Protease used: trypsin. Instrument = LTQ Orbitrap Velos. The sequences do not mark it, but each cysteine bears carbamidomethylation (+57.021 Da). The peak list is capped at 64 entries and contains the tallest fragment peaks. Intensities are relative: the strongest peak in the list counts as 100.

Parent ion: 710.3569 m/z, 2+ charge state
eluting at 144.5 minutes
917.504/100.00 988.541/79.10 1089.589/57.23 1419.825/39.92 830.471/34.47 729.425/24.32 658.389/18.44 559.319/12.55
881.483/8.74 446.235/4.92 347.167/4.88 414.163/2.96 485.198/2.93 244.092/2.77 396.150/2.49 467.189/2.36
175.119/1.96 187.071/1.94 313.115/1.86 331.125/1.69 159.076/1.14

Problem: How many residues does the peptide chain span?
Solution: 15 residues in total.

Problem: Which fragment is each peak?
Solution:
y1 +R: 175.12
y3 +GD: 347.17
y4 +V: 446.24
y5 +L: 559.32
y6 +V: 658.39
y7 +A: 729.43
y8 +T: 830.47
y9 +S: 917.50
y10 +A: 988.54
y11 +T: 1089.59
b2 +DA: 187.07
b3 +G: 244.09
b4 +S: 331.13
b4-18: 313.12
b5-18: 414.16
b6-18: 485.20
a2: 159.08

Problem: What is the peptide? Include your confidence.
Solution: DAGSTASTAVLVGDR, probability 99%

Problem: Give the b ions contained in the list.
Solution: b2, b3 and b4.

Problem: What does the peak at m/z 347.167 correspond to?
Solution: The ion y3 gives the peak at m/z 347.167; it corresponds to the last 3 residues (GDR), charge 1+.

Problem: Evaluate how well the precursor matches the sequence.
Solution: Taking 710.3573 as the calculated m/z, the error equals -0.6 ppm.